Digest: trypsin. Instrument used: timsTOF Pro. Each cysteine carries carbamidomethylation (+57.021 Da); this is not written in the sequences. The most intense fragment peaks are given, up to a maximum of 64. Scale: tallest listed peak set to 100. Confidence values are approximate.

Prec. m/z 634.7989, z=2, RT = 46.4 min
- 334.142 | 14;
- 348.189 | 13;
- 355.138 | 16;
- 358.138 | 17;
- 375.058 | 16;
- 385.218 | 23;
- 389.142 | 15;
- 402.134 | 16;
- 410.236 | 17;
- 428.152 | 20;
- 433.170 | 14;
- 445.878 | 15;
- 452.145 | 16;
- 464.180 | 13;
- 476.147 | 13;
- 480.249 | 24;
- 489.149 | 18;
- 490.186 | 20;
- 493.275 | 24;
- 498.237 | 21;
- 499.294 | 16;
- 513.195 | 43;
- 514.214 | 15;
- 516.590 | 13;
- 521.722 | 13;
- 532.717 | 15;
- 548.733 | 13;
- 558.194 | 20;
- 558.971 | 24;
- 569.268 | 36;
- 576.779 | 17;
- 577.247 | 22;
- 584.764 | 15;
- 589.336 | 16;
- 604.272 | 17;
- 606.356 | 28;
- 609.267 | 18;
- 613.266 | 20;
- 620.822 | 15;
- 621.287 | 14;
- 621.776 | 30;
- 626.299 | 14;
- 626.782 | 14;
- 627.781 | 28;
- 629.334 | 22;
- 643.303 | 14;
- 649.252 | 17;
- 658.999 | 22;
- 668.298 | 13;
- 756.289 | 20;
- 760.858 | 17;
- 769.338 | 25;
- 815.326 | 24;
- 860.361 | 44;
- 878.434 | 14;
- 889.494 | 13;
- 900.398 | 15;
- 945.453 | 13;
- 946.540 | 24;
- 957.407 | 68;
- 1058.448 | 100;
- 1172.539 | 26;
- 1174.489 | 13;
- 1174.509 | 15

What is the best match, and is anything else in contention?
- PLTGEMACVYK (prob. 98%)

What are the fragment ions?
{"y4": 569.268, "y7": 900.398, "y8": 957.407, "y9": 1058.448, "b8": 860.361, "b5-H2O": 480.249, "parent-NH3(2+)": 626.299, "GEMA internal": 389.142}

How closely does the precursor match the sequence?
From the calculated m/z, 634.8043, an error of -8.5 ppm follows.

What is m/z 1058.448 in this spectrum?
Ion: y9. m/z: 1058.448. Corresponds to the last 9 residues (TGEMACVYK), charge 1+.